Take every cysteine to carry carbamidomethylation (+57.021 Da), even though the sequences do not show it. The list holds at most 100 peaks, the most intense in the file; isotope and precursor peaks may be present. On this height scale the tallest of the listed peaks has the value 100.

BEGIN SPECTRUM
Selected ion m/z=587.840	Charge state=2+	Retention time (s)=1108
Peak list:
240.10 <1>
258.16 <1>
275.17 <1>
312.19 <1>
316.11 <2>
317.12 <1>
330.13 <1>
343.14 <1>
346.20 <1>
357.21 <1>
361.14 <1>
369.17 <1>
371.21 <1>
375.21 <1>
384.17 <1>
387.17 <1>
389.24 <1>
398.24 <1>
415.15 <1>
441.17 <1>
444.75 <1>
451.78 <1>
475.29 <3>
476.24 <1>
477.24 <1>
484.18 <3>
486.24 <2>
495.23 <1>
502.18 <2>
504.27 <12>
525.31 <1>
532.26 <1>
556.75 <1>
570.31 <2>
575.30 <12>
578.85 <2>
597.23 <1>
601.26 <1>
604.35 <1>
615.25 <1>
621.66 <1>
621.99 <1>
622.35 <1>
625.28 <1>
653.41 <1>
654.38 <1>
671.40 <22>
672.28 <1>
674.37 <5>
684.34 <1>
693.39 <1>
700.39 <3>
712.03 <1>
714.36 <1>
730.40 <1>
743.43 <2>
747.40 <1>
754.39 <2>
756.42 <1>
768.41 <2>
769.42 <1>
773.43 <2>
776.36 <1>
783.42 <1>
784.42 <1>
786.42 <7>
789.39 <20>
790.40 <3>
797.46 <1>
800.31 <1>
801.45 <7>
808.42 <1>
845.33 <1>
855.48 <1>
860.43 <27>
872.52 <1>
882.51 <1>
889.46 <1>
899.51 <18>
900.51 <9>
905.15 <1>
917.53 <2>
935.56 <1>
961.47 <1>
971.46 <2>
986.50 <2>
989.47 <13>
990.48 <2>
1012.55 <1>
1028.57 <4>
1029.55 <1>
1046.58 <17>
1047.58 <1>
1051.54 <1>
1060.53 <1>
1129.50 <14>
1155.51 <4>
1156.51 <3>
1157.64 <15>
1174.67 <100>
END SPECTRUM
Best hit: KFLDPVTVQK
Match confidence: 0.99
Other contenders: n/a
Chemical formula: C55H91N13O15
Intensity explained: 53%
Bonds covered: 8 of 9
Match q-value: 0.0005
From protein: CRAL-TRIO domain-containing protein (PDIGIT_LOCUS12139, A0A9W4UQL7)
Taxon: Periconia digitata
Neutral mass: 1173.665 Da
Order taken from the database: P5-V6
What each peak is:
258.16,b2-H2O
275.17,y2
357.21,y3-NH3
389.24,b3
475.29,y4
504.27,b4
578.85,prec-H2O²⁺
654.38,y6-NH3
671.40,y6
700.39,b6
768.41,y7-H2O
769.42,y7-H2O isotope
783.42,b7-H2O
784.42,b7-H2O isotope
786.42,y7
801.45,b7
882.51,b8-H2O
899.51,y8
900.51,y8 isotope
1028.57,b9
1029.55,y9-NH3
1046.58,y9
1047.58,y9 isotope
1174.67,prec
Likely co-fragmented peptide: DAEADVAEEVK/2 at m/z 588.27, with b3 316.11, y5 575.30, b7 672.28, y6 674.37, y7 789.39, y8 860.43

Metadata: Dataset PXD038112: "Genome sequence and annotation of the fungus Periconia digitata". Organism(s): Periconia digitata. Proteins were digested with trypsin. Measurements were performed with timsTOF Pro as the instrument.